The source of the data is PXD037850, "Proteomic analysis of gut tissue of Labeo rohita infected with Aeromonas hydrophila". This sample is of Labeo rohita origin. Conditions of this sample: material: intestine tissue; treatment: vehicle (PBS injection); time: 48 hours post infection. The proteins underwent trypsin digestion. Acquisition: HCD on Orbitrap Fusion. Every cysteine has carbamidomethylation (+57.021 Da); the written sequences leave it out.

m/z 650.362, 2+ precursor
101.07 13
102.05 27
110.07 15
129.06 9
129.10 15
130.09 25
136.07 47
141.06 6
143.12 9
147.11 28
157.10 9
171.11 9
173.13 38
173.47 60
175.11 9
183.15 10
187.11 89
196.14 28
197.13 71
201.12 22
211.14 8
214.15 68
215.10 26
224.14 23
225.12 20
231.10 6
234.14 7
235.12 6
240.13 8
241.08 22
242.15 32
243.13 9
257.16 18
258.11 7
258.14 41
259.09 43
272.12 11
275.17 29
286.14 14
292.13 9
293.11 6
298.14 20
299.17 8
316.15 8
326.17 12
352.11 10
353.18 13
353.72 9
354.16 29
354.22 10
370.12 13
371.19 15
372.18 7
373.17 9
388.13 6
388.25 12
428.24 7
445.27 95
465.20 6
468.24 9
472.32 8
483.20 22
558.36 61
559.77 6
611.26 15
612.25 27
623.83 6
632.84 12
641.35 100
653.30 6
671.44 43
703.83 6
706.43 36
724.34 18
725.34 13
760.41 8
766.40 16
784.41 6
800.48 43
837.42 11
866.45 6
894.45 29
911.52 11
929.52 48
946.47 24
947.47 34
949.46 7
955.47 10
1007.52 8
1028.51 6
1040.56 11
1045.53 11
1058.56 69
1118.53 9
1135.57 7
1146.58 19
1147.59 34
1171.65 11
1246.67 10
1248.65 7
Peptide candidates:
1) QLEDELLALQK | favoured, 75%
2) QLEEDLLALQK | outside chance, 20%
Observed mass: 1298.709 Da
Annotated peaks under the best match: 101.07: a1; 102.05: E immonium; 129.10: y1-H2O; 130.09: y1-NH3; 147.11: y1; 214.15: a2; 224.14: b2-H2O; 225.12: b2-NH3; 242.15: b2; 257.16: y2-H2O; 258.14: y2-NH3; 275.17: y2; 353.18: b3-H2O; 354.16: b3-NH3; 371.19: b3; 388.25: y3; 641.35: precursor-H2O++; 894.45: b8-H2O; 929.52: y8; 1007.52: b9-H2O; 1058.56: y9; 1171.65: y10